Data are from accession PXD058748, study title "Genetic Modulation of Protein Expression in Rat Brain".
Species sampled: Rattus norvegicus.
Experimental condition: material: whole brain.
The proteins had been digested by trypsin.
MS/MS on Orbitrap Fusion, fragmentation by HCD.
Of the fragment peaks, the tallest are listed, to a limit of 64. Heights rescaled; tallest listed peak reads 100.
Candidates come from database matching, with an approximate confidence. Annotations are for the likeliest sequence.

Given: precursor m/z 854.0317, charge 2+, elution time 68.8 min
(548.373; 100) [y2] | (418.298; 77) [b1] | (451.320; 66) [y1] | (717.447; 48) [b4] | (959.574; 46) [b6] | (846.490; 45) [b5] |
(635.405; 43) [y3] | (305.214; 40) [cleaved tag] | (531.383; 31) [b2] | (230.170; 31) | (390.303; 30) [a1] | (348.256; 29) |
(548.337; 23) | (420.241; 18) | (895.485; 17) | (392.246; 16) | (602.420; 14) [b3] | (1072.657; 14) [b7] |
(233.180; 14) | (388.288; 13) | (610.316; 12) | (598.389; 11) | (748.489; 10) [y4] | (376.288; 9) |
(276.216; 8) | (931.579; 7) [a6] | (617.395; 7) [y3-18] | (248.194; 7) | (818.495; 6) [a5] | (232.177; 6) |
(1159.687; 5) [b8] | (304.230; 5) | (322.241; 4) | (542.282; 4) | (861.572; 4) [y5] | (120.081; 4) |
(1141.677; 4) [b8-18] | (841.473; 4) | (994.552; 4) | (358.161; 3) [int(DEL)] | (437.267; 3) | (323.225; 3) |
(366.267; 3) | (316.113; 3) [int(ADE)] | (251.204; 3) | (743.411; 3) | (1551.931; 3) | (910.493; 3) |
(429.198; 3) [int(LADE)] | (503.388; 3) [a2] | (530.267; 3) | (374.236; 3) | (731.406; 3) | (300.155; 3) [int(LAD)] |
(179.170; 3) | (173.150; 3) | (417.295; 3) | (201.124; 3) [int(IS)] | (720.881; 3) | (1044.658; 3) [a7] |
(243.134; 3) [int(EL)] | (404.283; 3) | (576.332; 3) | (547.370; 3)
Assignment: (tmtpro)-LLADELISPK(tmtpro)
Probability: 0.99
Modifications: a TMTpro tag on the N-terminus and a TMTpro tag on K10 | Formula: C66[13C]14H137N13[15N]4O22 | Theoretical neutral mass: 1706.0475 Da | Precursor mass error: +0.8 ppm | Intensity explained: 68% | Backbone bonds with an ion: 9 of 9